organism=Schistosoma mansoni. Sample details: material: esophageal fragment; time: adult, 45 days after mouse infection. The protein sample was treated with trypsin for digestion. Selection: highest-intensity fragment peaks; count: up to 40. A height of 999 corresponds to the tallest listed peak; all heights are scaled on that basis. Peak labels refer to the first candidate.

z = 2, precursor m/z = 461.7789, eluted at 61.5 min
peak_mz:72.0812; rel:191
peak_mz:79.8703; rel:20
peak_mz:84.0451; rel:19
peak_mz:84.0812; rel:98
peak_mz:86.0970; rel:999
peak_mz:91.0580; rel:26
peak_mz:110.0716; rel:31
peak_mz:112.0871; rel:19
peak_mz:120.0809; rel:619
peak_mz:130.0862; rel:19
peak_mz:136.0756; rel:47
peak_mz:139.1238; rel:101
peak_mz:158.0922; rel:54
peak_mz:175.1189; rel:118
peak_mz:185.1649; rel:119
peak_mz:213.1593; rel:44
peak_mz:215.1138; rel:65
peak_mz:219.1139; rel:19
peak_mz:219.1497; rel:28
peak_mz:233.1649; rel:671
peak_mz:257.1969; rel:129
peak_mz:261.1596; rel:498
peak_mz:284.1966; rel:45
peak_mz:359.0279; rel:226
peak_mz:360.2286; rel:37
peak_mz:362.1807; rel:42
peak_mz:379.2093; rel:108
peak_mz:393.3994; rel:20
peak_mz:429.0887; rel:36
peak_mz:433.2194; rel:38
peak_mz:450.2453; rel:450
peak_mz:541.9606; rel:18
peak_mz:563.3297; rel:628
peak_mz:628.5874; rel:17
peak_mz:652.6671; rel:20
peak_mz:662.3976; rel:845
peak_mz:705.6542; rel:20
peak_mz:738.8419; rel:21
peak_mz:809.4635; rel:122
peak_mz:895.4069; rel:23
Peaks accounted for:
y1 +R: 175.1189
y3 +FG: 379.2093
y4 +A: 450.2453
y5 +I: 563.3297
y6 +V: 662.3976
y7 +F: 809.4635
b2 +LF: 261.1596
b3 +V: 360.2286
y1-NH3: 158.0922
y2-NH3: 215.1138
y3-NH3: 362.1807
y4-NH3: 433.2194
a2: 233.1649
int VI-CO: 185.1649
int VI: 213.1593
int AF: 219.1139
int VIA: 284.1966
immonium V: 72.0812
immonium L/I: 86.0970
immonium R-NH3: 112.0871
immonium F: 120.0809
First choice: LFVIAFGR 0.99
Chemical formula: C46H71N11O9 | Precursor mass error: -0.4 ppm | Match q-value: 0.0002 | Protein: Carboxypeptidase N catalytic chain (A0A3Q0KU19) | Location: 65-72 | Taxon: Schistosoma mansoni | Residues the ladder does not order: F6-G7